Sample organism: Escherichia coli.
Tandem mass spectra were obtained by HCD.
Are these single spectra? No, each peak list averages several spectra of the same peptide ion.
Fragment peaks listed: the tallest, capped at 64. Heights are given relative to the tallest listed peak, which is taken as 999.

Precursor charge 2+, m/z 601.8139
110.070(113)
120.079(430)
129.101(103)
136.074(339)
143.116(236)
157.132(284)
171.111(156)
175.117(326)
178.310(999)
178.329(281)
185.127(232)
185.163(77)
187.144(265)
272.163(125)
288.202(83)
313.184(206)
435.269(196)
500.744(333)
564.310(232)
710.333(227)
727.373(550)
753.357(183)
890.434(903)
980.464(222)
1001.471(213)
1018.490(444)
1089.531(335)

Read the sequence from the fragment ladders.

Precursor m/z 601.8139 at 2+ works out to 1201.613 Da neutral mass.

y series from the C-terminal end, starting value H2O + H+ (19.018):
y1 175.117: +156.099 = R
y2 288.202: +113.085 = L/I
y3 435.269: +147.067 = F
y4 564.310: +129.041 = E
y5 727.373: +163.063 = Y
y6 890.434: +163.061 = Y
y7 1018.490: +128.056 = Q
y8 1089.531: +71.041 = A
Between the last y ion and the whole peptide (MH+): 113.09 = L/I

b ladder from the N-terminus, baseline proton = 1.007:
b2 185.127: +184.120 = a gap that may be A + L/I (this step gives no order)
b3 313.184: +128.057 = Q

IAQYYEFLR matches; calculated mass 1201.613 Da. The mass differences alone cannot distinguish L from I.

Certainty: 99%
Ions assigned:
890.43 → y6
727.37 → y5
1018.49 → y7
120.08 → Imm-F
136.07 → Imm-Y
1089.53 → y8
500.74 → y7-H2O++
175.12 → y1
157.13 → a2
564.31 → y4
185.13 → b2
1001.47 → y7-NH3
313.18 → b3
435.27 → y3
288.20 → y2